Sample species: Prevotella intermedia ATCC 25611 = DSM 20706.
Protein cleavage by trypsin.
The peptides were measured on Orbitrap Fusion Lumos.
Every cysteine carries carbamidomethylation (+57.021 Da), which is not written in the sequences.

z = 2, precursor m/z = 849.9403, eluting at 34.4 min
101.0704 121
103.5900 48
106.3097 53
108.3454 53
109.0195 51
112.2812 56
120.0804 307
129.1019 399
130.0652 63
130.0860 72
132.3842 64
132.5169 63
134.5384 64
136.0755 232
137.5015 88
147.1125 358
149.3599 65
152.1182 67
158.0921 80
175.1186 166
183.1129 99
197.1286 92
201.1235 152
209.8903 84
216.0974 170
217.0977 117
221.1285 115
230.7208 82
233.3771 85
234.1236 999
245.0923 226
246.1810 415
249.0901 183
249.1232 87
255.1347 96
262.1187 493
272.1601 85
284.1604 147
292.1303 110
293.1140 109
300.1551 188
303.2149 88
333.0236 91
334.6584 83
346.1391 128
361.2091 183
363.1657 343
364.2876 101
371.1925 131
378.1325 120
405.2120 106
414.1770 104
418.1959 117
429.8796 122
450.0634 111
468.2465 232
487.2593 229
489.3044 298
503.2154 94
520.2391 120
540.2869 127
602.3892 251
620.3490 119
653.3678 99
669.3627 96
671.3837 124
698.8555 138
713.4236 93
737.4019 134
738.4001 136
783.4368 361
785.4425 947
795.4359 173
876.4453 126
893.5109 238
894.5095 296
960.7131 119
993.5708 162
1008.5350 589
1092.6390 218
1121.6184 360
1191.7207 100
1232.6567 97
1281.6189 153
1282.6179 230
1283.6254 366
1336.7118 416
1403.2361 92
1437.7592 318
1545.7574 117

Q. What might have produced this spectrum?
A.
1. NFTSQIDYQIKDVK | very high, 99%

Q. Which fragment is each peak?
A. a2 at 234.1236 | y8 at 1008.5350 | b2 at 262.1187 | y11 at 1336.7118 | y2 at 246.1810 | y1-H2O at 129.1019 | y9 at 1121.6184 | y1 at 147.1125 | b3 at 363.1657 | y12 at 1437.7592 | immonium F at 120.0804 | y4 at 489.3044 | y5 at 602.3892 | y7 at 893.5109 | immonium Y at 136.0755 | b2-NH3 at 245.0923 | y3 at 361.2091 | b3-NH3 at 346.1391 | immonium Q at 101.0704 | internal QIDY at 520.2391 | internal YQI at 405.2120 | y10-NH3 at 1232.6567 | y6-NH3 at 713.4236 | y1-NH3 at 130.0860